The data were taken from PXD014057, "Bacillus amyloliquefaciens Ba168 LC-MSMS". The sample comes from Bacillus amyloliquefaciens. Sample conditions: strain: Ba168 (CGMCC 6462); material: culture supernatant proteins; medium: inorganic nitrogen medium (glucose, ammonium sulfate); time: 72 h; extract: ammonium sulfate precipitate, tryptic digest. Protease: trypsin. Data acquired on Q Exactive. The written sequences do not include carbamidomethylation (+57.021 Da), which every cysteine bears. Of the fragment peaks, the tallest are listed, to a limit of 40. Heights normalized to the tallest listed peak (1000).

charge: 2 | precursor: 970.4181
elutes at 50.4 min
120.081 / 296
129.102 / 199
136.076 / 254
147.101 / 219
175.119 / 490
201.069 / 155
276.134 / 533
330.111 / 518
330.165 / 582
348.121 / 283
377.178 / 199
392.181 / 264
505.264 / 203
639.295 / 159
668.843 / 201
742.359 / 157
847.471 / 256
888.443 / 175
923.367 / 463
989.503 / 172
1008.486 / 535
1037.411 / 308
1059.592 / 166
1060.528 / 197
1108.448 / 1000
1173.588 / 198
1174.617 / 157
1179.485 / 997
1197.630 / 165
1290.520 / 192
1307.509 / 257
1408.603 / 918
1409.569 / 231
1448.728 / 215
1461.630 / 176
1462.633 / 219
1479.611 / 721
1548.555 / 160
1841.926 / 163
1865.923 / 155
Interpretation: MSELATQAANDTNTDSDR
Conf.: 0.99
Also possible: none found
PTMs: none; Formula: C74H122N24O35S; Monoisotopic mass: 1938.8225 Da; Explained intensity: 56%; Precursor neutral mass: 1938.822 Da; Residues whose order the peaks leave open: M1-E3, T6-Q7, D11-D15, S16-D17
Peak identities:
175.119 → y1
201.069 → b2-H2O
330.111 → b3-H2O
330.165 → int(SEL)
348.121 → b3
377.178 → y3
923.367 → y8
1037.411 → y9
1108.448 → y10
1179.485 → y11
1290.520 → y12-NH3
1408.603 → y13
1461.630 → y14-H2O
1462.633 → y14-H2O iso1
1479.611 → y14